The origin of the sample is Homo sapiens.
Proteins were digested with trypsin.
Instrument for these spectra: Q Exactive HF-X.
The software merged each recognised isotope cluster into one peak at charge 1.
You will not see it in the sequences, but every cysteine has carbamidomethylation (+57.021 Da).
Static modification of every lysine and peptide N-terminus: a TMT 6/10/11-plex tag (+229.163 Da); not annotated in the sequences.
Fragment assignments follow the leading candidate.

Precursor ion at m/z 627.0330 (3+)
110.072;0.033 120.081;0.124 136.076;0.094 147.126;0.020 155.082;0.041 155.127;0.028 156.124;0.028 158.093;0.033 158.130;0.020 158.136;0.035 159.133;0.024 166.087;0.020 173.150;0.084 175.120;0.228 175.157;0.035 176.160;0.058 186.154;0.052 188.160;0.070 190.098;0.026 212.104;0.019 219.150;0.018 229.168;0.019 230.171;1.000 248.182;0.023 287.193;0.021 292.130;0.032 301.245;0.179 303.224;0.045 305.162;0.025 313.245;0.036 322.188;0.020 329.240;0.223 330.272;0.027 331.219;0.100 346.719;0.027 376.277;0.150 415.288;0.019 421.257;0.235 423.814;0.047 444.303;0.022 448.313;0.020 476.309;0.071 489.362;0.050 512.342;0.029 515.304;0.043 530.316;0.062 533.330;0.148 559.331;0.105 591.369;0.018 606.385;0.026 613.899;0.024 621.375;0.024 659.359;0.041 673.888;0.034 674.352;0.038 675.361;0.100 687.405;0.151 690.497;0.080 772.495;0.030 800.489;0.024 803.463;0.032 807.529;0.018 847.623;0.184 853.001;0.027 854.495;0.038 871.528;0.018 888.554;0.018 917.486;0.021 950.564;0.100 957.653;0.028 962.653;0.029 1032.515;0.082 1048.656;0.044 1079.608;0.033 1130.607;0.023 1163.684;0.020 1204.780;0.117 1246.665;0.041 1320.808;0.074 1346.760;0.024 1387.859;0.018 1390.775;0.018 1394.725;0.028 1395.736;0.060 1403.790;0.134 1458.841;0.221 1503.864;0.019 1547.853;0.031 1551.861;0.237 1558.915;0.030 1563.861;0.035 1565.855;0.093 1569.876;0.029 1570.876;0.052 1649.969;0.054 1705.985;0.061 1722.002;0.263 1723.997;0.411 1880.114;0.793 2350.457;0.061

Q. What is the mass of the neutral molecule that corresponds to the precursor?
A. 1878.077 Da, from (m/z − 1.00728) × 3.

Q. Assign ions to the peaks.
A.
cleaved tag	230.17
y3	421.26
y1	175.12
b1	329.24
b10	1458.84
a1	301.25
b5	687.41
b3	533.33
y11	1403.79
Imm-F	120.08
y6	950.56
b2	476.31
internal GKD	530.32
internal EGKD	659.36
y10^2+	673.89
y7	1079.61
y1-17	158.09
a6	772.50
b12^2+	853.00
y2-17	305.16
y10	1346.76
b6	800.49
a2	448.31
y2	322.19
internal GPG	212.10

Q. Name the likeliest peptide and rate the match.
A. {"VFGPGIEGKDVFR": "99%"}

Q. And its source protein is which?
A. Filamin-B (FLNB, O75369), residues 1233 to 1245.

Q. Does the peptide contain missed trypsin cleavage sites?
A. Yes, 1: after K9.

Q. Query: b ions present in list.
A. b1, b2, b3, b5, b6, b10 and b12.

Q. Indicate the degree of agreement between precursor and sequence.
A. Calculated m/z: 627.0329; error: +0.1 ppm.